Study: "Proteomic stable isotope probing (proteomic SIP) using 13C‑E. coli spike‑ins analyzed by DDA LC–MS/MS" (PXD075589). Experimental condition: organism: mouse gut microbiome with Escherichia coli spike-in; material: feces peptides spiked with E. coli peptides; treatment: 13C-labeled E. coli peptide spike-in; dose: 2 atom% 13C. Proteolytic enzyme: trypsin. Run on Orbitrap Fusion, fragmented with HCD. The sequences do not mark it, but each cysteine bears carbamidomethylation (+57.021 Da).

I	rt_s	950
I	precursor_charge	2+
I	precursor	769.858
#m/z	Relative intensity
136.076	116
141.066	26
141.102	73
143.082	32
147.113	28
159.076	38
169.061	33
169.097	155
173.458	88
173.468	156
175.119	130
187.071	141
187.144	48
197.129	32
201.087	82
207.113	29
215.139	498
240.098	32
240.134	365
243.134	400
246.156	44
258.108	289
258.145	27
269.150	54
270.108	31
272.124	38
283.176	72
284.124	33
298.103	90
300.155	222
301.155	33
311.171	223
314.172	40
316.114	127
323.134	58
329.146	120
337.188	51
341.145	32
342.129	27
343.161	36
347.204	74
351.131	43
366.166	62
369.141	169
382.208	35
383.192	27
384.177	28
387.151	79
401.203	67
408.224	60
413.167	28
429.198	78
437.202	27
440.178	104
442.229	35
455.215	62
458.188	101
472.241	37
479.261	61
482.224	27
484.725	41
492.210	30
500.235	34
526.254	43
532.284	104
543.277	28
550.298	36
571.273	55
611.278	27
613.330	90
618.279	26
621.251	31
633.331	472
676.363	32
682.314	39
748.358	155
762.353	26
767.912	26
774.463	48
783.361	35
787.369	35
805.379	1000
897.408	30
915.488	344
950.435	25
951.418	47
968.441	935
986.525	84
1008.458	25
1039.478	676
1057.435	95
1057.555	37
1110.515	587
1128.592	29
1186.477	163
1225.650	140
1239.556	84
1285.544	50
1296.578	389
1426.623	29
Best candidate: LEGEAAYGDTGQTAR
ID confidence: confident
Modifications: none
Share of listed intensity explained: 66%
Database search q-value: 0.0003
Order taken from the database: L1-E2, G11-Q12
Ions assigned: 175.119 = y1; 246.156 = y2; 347.204 = y3; 532.284 = y5; 633.331 = y6; 748.358 = y7; 805.379 = y8; 968.441 = y9; 484.725 = y9++; 1039.478 = y10; 1110.515 = y11; 1239.556 = y12; 1296.578 = y13; 243.134 = b2; 300.155 = b3; 429.198 = b4; 500.235 = b5; 571.273 = b6; 366.166 = y7-NH3++; 787.369 = y8-H2O; 950.435 = y9-H2O; 951.418 = y9-NH3; 611.278 = y12-H2O++; 482.224 = b5-H2O; 215.139 = a2; 401.203 = a4; 472.241 = a5; 543.277 = a6; 141.066 = int TG-H2O; 143.082 = int AA; 159.076 = int TG; 169.061 = int EG-H2O; 187.071 = int EG; 201.087 = int EA; 240.098 = int GEA-H2O; 258.108 = int GEA; 272.124 = int EAA; 298.103 = int EGE-H2O; 316.114 = int EGE; 329.146 = int GEAA; 387.151 = int EGEA; 136.076 = immonium Y